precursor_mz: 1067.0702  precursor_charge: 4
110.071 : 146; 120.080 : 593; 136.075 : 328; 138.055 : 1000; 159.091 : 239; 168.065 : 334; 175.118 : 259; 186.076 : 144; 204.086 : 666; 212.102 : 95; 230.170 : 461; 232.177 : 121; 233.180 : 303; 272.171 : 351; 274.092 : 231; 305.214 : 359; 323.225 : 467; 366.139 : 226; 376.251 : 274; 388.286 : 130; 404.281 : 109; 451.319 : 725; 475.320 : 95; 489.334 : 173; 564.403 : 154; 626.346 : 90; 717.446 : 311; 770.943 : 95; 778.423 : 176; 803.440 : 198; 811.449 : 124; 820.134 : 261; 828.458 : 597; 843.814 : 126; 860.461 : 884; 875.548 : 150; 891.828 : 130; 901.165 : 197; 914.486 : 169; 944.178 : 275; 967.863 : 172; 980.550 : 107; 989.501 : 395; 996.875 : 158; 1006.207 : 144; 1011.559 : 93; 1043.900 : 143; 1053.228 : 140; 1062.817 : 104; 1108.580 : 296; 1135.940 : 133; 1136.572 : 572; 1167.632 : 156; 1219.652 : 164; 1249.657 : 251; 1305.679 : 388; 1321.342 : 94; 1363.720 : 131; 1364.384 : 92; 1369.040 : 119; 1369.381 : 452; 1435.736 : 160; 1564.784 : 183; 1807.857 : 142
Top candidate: [+304.2071]-ALLDFEDK[+304.2071]DGDK[+304.2071]VVAGDEWLFEGPGTYIPR
Conf.: 99%
Modifications: a TMTpro tag on the N-terminus, a TMTpro tag on K8 and a TMTpro tag on K12 | Mass error: +0.1 ppm | Explained intensity: 55% | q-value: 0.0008 | Protein's organism: Homo sapiens | Observed mass: 4264.252 Da
Identified fragments:
- 175.118: y1
- 272.171: y2
- 803.440: y7
- 860.461: y8
- 989.501: y9
- 1136.572: y10
- 1249.657: y11
- 1435.736: y12
- 1564.784: y13
- 1807.857: y16
- 1219.652: y19++
- 1305.679: y21++
- 1053.228: y23+++
- 376.251: b1
- 489.334: b2
- 717.446: b4
- 1108.580: b7
- 770.943: b8++
- 828.458: b9++
- 914.486: b11++
- 820.134: b14+++
- 843.814: b15+++
- 901.165: b17+++
- 944.178: b18+++
- 1006.207: b19+++
- 1043.900: b20+++
- 1135.940: b22+++
- 1364.384: b29+++
- 1062.817: precursor-NH3++++
- 212.102: int GPG
- 120.080: Imm-F
- 136.075: Imm-Y
- 159.091: Imm-W
- 305.214: tag ion

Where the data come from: Biological source: Homo sapiens. The protein sample was treated with trypsin for digestion. Run on Orbitrap Exploris 480, fragmented with HCD.